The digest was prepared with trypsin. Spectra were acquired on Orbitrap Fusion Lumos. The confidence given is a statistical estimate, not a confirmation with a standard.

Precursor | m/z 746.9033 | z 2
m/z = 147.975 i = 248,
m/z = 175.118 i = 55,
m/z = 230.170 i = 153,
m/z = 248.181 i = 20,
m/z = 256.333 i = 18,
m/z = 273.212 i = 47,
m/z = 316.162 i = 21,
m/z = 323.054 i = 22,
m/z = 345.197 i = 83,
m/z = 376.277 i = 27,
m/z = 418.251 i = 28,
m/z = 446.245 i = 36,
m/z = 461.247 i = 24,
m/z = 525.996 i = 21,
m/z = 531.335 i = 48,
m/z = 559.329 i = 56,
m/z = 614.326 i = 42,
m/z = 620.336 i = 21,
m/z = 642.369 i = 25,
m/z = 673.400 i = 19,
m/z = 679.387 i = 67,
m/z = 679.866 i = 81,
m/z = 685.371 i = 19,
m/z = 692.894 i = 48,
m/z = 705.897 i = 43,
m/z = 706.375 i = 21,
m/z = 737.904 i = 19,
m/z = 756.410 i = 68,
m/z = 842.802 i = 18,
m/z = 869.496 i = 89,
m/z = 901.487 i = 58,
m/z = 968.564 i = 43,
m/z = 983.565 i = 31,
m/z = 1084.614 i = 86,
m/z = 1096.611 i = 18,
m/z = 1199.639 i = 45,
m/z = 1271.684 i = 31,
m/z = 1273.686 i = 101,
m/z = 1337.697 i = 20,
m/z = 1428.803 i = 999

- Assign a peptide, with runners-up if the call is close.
  * [+229.1629]-DTLM[+15.9949]NLVQGTR 0.99

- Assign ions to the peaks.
  whole tag	230.17
b6-CH4SO	869.50
y10-CH4SO	1084.61
b1	345.20
b5-CH4SO	756.41
b3	559.33
y1	175.12
a3	531.34
b9-H2O	1199.64
b7-CH4SO	968.56
b2	446.25
y9-CH4SO	983.57
a2	418.25
b4-CH4SO	642.37
y4	461.25
y3-NH3	316.16
y6	673.40
prec-H2O^2+	737.90

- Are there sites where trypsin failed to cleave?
  No.

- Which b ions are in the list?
  b1, b2 and b3.